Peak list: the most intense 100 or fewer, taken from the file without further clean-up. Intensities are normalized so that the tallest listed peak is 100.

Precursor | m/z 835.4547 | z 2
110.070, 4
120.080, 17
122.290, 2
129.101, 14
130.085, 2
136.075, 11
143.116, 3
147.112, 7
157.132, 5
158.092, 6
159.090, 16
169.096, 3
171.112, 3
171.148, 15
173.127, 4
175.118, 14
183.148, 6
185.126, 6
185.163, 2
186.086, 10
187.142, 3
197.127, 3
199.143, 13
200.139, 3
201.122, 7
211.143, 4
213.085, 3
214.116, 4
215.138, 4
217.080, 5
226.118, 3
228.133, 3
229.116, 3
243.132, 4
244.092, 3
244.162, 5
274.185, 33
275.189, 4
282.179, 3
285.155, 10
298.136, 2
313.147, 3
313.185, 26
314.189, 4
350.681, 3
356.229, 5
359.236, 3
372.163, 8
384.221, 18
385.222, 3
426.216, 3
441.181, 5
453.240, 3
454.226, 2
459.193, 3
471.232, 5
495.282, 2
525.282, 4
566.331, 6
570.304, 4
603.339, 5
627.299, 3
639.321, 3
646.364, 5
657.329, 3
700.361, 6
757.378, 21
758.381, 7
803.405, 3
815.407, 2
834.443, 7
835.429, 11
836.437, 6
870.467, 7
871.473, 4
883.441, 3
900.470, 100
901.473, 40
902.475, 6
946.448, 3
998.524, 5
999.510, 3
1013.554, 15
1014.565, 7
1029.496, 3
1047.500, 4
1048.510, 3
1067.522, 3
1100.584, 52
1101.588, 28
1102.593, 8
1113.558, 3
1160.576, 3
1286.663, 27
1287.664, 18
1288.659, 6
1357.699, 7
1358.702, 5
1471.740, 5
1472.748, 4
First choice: VVNAWSIPAELTDVR
Probability correct: 0.90
Modifications: none | Molecular formula: C75H120N20O23 | Precursor error: +6.8 ppm | Matched intensity: 71% | Cleavages seen: 9 of 14 | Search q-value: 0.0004 | Measured neutral mass: 1668.895 Da | Order taken from the database: P8-E10, L11-D13
Peak labels: 158.092 y_1-17; 159.090 immonium W; 169.096 int PA; 171.148 a_2; 173.127 int SI-28; 175.118 y_1; 183.148 int IP-28; 186.086 int NA; 187.142 int LT-28; 197.127 int LT-18; 199.143 b_2; 201.122 int SI; 211.143 int IP; 214.116 int VN; 215.138 int LT; 217.080 int TD; 243.132 int EL; 274.185 y_2; 275.189 y_2 isotope; 282.179 int IPA; 285.155 int VNA; 298.136 int PAE; 313.185 b_3; 314.189 b_3 isotope; 356.229 a_4; 372.163 int NAW; 384.221 b_4; 385.222 b_4 isotope; 459.193 int NAWS; 471.232 int VNAW; 570.304 b_5; 603.339 y_5; 639.321 b_6-18; 657.329 b_6; 883.441 y_8-17; 900.470 y_8; 901.473 y_8 isotope; 902.475 y_8 2nd isotope; 1013.554 y_9; 1014.565 y_9 isotope; 1100.584 y_10; 1101.588 y_10 isotope; 1102.593 y_10 2nd isotope; 1286.663 y_11; 1287.664 y_11 isotope; 1288.659 y_11 2nd isotope; 1357.699 y_12; 1358.702 y_12 isotope; 1471.740 y_13; 1472.748 y_13 isotope

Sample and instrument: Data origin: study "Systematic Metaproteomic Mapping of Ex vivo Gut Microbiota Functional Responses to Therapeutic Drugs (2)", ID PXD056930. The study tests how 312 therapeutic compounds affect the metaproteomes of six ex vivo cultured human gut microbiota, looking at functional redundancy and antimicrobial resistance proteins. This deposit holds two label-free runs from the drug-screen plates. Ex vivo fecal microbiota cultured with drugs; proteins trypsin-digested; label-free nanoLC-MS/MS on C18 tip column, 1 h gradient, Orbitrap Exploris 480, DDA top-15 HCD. The sample: organism: human gut metagenome; material: feces (ex vivo cultured gut microbiota). Protease: trypsin. How were the spectra acquired? On Orbitrap Exploris 480, using HCD.